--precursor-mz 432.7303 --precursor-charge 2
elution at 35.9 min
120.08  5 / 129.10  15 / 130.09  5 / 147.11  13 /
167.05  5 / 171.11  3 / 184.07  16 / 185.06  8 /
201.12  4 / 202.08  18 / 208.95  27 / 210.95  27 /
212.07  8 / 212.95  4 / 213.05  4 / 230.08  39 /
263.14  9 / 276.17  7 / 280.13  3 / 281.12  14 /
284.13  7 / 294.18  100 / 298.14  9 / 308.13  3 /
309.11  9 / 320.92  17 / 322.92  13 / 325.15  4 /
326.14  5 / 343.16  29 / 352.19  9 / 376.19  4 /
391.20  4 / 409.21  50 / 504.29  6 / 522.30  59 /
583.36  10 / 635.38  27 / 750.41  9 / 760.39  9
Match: NDIIN(+0.98)FK (prob. 99%)
Theoretical neutral mass: 863.4389 Da
Cleavages seen: 6 of 6
Source protein: Dynein axonemal assembly factor 19 (DNAAF19, Q8IW40)
Location: 4-10
Species: Homo sapiens
What each peak is:
- immonium F, 120.08
- y1-H2O, 129.10
- y1-NH3, 130.09
- y1, 147.11
- a2, 202.08
- b2-H2O, 212.07
- b2-NH3, 213.05
- b2, 230.08
- y2-H2O, 276.17
- y2, 294.18
- b3-H2O, 325.15
- b3-NH3, 326.14
- b3, 343.16
- IN(+0.98)F internal, 376.19
- y3-H2O, 391.20
- y3, 409.21
- y4-H2O, 504.29
- y4, 522.30
- y5, 635.38
- y6, 750.41

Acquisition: Species of origin: Homo sapiens. The proteins had been digested by trypsin. Fragmentation was done with HCD.